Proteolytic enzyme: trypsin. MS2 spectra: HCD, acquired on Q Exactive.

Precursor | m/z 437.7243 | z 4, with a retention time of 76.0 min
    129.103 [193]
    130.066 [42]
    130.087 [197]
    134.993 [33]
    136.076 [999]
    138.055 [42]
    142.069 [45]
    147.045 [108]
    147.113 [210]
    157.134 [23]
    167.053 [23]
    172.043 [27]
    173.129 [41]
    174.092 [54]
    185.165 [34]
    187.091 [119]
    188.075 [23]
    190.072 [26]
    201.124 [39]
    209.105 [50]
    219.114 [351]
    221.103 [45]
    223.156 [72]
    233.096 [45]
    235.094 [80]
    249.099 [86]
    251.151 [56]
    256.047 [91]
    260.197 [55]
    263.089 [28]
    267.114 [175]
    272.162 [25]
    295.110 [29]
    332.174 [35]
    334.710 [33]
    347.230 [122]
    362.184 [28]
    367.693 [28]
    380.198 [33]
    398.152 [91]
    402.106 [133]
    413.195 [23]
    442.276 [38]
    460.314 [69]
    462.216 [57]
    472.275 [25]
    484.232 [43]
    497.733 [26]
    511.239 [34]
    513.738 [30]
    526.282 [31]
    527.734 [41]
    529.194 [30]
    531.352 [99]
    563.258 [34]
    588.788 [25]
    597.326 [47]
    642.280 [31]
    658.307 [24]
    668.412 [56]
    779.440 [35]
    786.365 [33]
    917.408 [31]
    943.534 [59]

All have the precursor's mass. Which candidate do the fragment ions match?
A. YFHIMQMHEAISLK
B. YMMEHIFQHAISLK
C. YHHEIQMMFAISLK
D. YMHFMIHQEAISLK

B
b and y ions matched to peaks: 5 for A, 10 for B, 5 for C and 6 for D.

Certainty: near certain, 99%
Fragment ions:
147.113	y1
260.197	y2
347.230	y3
460.314	y4
531.352	y5
668.412	y6
334.710	y6^2
943.534	y8
472.275	y8^2
295.110	b2
129.103	y1-18
130.087	y1-17
779.440	y7-17
267.114	a2
173.129	internal-IS-28
201.124	internal-IS
209.105	internal-HA
223.156	internal-HI-28
235.094	internal-MM-28
251.151	internal-HI
263.089	internal-MM
272.162	internal-AIS
398.152	internal-MEH
413.195	internal-FQH
484.232	internal-FQHA
526.282	internal-HIFQ
529.194	internal-MMEH
136.076	Imm-Y